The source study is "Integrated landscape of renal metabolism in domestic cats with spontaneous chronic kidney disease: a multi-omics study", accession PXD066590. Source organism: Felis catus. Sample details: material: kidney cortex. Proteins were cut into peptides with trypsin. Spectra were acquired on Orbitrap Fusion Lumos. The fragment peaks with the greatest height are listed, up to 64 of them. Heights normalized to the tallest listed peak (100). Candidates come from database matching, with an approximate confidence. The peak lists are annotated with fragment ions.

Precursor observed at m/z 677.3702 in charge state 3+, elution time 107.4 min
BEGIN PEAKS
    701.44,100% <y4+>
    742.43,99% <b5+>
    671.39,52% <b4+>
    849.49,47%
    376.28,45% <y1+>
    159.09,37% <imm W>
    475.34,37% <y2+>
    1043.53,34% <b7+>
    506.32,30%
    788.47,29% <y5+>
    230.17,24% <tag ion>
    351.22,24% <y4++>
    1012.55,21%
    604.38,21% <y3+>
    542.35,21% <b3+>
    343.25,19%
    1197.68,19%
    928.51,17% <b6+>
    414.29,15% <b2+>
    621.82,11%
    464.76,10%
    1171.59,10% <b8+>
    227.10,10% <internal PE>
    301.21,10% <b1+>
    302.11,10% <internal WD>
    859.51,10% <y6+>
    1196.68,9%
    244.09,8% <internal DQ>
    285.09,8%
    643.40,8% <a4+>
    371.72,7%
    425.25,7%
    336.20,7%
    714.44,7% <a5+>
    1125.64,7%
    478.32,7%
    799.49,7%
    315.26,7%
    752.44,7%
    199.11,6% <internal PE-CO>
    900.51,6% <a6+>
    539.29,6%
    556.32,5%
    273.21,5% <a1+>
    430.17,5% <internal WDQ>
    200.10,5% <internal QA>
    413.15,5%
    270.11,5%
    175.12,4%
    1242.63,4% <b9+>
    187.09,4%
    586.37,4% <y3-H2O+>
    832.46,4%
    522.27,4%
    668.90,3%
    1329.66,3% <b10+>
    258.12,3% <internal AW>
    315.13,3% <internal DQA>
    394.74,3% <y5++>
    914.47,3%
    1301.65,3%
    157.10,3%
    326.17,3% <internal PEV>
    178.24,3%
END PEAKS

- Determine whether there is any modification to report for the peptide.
  Yes. Modification entry: a TMT 6/10/11-plex tag on the N-terminus and a TMT 6/10/11-plex tag on K14.

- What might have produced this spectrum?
  (tmt)-AIQEAWDQASPEVK(tmt)
P(correct): 99%

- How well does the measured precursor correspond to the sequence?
  Calculation gives m/z 677.3701, hence an error of +0.1 ppm.

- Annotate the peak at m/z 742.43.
  m/z 742.43 is labelled b5+, which refers to the first 5 residues (AIQEA), charge 1+.